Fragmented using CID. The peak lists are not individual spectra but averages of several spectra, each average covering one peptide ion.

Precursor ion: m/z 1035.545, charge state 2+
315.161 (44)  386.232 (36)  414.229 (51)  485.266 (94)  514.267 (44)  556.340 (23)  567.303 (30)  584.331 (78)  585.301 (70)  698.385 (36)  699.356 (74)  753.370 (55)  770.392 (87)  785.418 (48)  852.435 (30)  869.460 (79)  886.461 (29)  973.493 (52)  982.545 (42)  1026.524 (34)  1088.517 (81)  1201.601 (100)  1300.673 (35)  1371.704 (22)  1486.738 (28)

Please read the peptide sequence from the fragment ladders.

A precursor at m/z 1035.545 with charge 2+ means a neutral mass of 2069.075 Da.

y-ion ladder, read starting at the C-terminus, from H2O plus a proton (19.018):
y ion 514.267: +495.249 = a stretch that the mass alone does not identify
y ion 585.301: +71.034 = A
y ion 698.385: +113.084 = L/I
y ion 785.418: +87.033 = S
y ion 886.461: +101.043 = T
y ion 973.493: +87.032 = S
y ion 1088.517: +115.024 = D
y ion 1201.601: +113.084 = L/I
y ion 1300.673: +99.072 = V
y ion 1371.704: +71.031 = A
y ion 1486.738: +115.034 = D
From: last y ion; to: whole peptide (MH+); difference: 583.34 = a stretch that the mass alone does not identify

b series | from N-terminus | start H+ (1.007):
b ion 315.161: +314.154 = a gap, perhaps Q + W
b ion 414.229: +99.068 = V
b ion 485.266: +71.037 = A
b ion 584.331: +99.065 = V
b ion 699.356: +115.025 = D
b ion 770.392: +71.036 = A
b ion 869.460: +99.068 = V
b ion 982.545: +113.085 = L/I

These steps get as far as <gap 314.154>VAVDAVLDSTSLA<gap 495.249>, leaving the gaps open. Each L may be isoleucine.

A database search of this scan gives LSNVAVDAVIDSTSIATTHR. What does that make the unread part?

314.154 Da is LSN, whose residues add up to 314.159.
495.249 Da is TTHR, whose residues add up to 495.255.
The whole peptide comes to 2069.075 Da, against 2069.075 measured.

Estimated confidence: 0.99
Assignments: 315.16 = b3 | 386.23 = a4 | 414.23 = b4 | 485.27 = b5 | 514.27 = y4 | 556.34 = a6 | 567.30 = b6-NH3 | 584.33 = b6 | 585.30 = y5 | 698.39 = y6 | 699.36 = b7 | 753.37 = b8-NH3 | 770.39 = b8 | 785.42 = y7 | 852.44 = b9-NH3 | 869.46 = b9 | 886.46 = y8 | 973.49 = y9 | 982.55 = b10 | 1026.52 = parent-H2O²⁺ | 1088.52 = y10 | 1201.60 = y11 | 1300.67 = y12 | 1371.70 = y13 | 1486.74 = y14